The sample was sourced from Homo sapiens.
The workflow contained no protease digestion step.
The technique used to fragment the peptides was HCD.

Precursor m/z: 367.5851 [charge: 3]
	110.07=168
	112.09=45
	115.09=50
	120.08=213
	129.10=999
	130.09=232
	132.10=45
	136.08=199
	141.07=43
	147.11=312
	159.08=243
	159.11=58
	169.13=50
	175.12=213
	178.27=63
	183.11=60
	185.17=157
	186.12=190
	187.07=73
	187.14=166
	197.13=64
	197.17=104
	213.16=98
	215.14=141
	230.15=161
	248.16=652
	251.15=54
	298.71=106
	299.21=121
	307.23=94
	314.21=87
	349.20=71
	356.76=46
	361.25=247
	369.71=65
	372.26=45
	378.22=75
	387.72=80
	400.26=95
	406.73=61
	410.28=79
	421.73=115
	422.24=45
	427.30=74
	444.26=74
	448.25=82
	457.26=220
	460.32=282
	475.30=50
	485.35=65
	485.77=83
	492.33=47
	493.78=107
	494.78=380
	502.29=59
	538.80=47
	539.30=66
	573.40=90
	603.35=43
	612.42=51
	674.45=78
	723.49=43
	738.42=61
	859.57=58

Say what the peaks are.
y1 +K 147.11
y2 +T 248.16
y3 +I 361.25
y4 +V 460.32
y5 +I 573.40
y6 +T 674.45
y8 +GK 859.57
b3 +KLG 299.21
b4 +K 427.30
y1-H2O 129.10
y1-NH3 130.09
y2-H2O 230.15
b4-NH3 410.28
b7-NH3 723.49
int(TIV) 314.21

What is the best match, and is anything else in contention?
KLGKTIVITK, probability 0.99

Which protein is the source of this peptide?
Zinc finger matrin-type protein 2 (ZMAT2, Q96NC0), residues 61 to 70.